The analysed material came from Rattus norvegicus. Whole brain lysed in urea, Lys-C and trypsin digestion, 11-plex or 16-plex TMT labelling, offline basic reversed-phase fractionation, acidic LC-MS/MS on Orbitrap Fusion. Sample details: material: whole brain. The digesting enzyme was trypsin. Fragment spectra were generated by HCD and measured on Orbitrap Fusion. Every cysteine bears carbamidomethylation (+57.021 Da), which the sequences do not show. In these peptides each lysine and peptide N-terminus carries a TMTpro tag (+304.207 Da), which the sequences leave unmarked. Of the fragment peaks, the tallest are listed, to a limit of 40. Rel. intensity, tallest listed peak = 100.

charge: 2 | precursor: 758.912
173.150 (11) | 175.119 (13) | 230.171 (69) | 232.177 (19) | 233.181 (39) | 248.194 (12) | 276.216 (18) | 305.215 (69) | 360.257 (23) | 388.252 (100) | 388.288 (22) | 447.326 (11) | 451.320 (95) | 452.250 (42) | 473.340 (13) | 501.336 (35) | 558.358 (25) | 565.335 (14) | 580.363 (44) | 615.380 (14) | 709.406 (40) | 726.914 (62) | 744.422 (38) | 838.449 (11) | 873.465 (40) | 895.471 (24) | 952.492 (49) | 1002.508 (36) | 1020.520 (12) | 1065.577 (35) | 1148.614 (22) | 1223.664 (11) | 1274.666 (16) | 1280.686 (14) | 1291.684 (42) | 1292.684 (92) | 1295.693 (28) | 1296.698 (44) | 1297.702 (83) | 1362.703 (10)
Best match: M[Oxidation]LGGEEEK (99%)
Molecular formula: C52[13C]14H111N11[15N]4O22S
Matched intensity: 48%
Bond coverage: 7 of 7
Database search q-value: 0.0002
Protein match: Complexin-2 (Cplx2, P84087)
Location: 19-26
Precursor neutral mass: 1515.809 Da
Ion assignments: tag ion (305.215), y1 (451.320), b1 (452.250), b2-64 (501.336), b3-64 (558.358), b2 (565.335), y2 (580.363), b4-64 (615.380), y3 (709.406), parent-64^2 (726.914), b5-64 (744.422), y4 (838.449), b6-64 (873.465), y5 (895.471), y6 (952.492), b7-64 (1002.508), y7 (1065.577)